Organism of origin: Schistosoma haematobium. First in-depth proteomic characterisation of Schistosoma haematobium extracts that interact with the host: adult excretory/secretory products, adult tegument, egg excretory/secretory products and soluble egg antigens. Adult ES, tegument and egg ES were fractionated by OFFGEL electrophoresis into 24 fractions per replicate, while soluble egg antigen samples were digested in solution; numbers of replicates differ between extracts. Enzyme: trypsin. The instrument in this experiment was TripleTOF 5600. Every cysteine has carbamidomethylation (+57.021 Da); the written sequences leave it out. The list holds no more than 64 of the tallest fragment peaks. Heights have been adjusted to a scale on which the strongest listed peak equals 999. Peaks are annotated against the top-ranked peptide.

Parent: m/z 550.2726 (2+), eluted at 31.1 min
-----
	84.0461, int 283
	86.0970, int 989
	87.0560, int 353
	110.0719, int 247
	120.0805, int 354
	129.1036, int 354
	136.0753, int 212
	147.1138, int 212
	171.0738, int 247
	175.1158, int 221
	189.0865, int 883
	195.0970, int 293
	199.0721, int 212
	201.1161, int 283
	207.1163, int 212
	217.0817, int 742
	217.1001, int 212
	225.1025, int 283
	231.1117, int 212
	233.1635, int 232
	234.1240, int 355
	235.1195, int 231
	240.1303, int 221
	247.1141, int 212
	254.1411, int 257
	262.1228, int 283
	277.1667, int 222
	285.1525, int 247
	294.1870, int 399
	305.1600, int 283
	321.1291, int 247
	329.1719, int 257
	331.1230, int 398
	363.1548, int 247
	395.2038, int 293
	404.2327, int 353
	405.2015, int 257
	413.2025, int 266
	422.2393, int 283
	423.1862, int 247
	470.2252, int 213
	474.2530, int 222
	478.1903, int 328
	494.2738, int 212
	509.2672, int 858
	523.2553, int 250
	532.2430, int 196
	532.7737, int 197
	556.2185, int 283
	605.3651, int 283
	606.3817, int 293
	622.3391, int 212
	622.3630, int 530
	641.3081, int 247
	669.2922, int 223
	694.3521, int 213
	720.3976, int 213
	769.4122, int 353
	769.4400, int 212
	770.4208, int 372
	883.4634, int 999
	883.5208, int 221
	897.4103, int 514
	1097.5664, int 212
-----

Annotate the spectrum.
86.0970,imm. L/I
87.0560,imm. N
120.0805,imm. F
129.1036,y1-H2O
147.1138,y1
189.0865,a2
199.0721,b2-H2O
217.0817,b2
294.1870,y2
331.1230,b3
422.2393,y3
478.1903,b4
509.2672,y4
622.3630,y5
769.4122,y6
883.4634,y7

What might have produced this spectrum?
1. SENFLSQFK, very strong